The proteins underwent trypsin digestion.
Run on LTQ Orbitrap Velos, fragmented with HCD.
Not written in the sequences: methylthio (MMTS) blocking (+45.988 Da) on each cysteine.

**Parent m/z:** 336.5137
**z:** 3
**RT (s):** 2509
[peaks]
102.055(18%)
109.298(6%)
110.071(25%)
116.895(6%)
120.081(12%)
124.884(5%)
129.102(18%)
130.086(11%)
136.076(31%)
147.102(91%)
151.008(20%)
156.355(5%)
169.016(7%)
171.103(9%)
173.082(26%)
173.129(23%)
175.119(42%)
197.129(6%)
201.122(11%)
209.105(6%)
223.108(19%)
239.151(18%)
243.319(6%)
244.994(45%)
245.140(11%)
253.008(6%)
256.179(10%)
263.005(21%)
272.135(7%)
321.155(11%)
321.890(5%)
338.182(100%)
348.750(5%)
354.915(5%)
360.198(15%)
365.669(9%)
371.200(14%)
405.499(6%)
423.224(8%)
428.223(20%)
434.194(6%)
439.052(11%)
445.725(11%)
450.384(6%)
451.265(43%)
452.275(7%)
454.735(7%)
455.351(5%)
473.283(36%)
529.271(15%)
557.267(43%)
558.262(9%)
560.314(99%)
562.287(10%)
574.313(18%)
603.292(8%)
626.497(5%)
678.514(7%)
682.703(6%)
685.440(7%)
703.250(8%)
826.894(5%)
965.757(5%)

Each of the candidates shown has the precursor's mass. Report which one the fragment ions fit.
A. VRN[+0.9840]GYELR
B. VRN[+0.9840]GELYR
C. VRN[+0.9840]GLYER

Answer: B
Count the b and y ions that match: 5 for A, 8 for B and 5 for C.

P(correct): 0.98
Assigned peaks:
175.119	y1
338.182	y2
451.265	y3
454.735	y7²⁺
256.179	b2
371.200	b3
428.223	b4
557.267	b5
321.155	y2-NH3
445.725	y7-H2O²⁺
239.151	b2-NH3
120.081	b2-NH3²⁺
529.271	a5
102.055	Imm-E
136.076	Imm-Y